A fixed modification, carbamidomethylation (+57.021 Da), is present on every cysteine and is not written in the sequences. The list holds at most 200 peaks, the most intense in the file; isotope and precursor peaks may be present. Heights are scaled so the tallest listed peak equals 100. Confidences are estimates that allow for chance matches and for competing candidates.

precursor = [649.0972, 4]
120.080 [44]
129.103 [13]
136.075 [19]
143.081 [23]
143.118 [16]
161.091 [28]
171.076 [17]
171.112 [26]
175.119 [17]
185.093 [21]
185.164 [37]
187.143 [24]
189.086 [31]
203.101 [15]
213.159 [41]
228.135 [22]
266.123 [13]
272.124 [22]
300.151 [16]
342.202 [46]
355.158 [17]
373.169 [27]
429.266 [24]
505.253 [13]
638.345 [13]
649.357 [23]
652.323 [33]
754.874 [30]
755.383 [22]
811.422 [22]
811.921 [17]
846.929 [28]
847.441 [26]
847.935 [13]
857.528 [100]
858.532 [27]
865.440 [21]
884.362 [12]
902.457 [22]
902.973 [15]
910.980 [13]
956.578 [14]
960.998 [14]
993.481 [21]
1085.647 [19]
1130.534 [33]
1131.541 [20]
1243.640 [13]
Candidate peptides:
  STTTIGLVQALGAHLHQNVFACVR (99%)
Mods: only the fixed ones; Calculated monoisotopic mass: 2592.3595 Da; Error: +0.1 ppm; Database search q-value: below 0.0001; Organism: Rattus norvegicus; Observed mass: 2592.360 Da; Order not shown by the fragments: S1-T2, T3-V8, G12-H14, N18-V19, A21-V23
Fragment assignments:
120.080  immonium F
143.118  internal-IG-CO
161.091  a2
171.076  b2-H2O
171.112  internal-IG
175.119  y1
185.093  internal-TT-H2O
185.164  internal-LV-CO
189.086  b2
203.101  internal-TT
213.159  internal-LV
228.135  internal-VQ
266.123  internal-HQ
272.124  b3-H2O
373.169  b4-H2O
505.253  y4
652.323  y5
754.874  y13^2+
811.422  y14^2+
811.921  y14^2+ isotope
846.929  y15^2+
865.440  y7
902.457  y16-NH3^2+
910.980  y16^2+
993.481  y8
1130.534  y9
1131.541  y9 isotope
1243.640  y10

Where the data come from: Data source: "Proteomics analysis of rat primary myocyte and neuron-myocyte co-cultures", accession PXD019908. Species of origin: Rattus norvegicus. Proteins were proteolysed with trypsin. Data acquired on Q Exactive.